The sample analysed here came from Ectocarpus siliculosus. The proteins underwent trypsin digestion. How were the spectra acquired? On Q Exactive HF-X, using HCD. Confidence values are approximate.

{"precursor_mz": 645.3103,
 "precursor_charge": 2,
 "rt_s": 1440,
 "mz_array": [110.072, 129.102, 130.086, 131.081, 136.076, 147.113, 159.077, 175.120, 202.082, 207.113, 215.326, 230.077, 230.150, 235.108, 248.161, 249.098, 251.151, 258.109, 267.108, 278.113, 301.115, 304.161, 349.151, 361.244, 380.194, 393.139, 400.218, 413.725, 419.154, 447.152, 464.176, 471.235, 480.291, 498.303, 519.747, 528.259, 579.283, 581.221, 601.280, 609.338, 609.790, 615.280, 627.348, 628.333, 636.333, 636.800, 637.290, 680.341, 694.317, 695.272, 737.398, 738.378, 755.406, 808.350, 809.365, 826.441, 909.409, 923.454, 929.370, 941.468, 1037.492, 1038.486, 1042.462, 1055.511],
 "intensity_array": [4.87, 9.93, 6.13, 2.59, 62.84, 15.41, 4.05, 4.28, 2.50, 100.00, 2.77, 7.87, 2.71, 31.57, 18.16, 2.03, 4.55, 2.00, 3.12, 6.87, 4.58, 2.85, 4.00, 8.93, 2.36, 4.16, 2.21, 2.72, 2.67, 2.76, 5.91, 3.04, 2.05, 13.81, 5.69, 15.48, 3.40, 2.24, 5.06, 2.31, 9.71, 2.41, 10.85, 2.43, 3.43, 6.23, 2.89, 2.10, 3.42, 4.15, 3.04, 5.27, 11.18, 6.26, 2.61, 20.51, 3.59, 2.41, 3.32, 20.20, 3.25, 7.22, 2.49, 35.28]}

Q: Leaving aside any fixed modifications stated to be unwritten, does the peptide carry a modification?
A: None to report.

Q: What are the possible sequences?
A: AYNDAQEHLTK (0.99)

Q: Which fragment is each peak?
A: 110.072 immonium H, 129.102 y1-H2O, 130.086 y1-NH3, 136.076 immonium Y, 147.113 y1, 202.082 internal-ND-CO, 207.113 a2, 230.077 internal-ND, 230.150 y2-H2O, 235.108 b2, 248.161 y2, 249.098 internal-EH-H2O, 251.151 internal-HL, 258.109 internal-QE, 267.108 internal-EH, 278.113 internal-YN, 301.115 internal-NDA, 349.151 b3, 361.244 y3, 380.194 internal-EHL, 393.139 internal-YND, 413.725 y7²⁺, 447.152 b4-NH3, 464.176 b4, 471.235 y8²⁺, 480.291 y4-H2O, 498.303 y4, 519.747 y9-NH3²⁺, 528.259 y9²⁺, 601.280 y10-NH3²⁺, 609.338 y5-H2O, 609.790 y10²⁺, 627.348 y5, 636.800 parent-NH3²⁺, 737.398 y6-H2O, 738.378 y6-NH3, 755.406 y6, 826.441 y7, 923.454 y8-H2O, 929.370 b8, 941.468 y8, 1037.492 y9-H2O, 1038.486 y9-NH3, 1042.462 b9, 1055.511 y9

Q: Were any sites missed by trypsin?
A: There are none.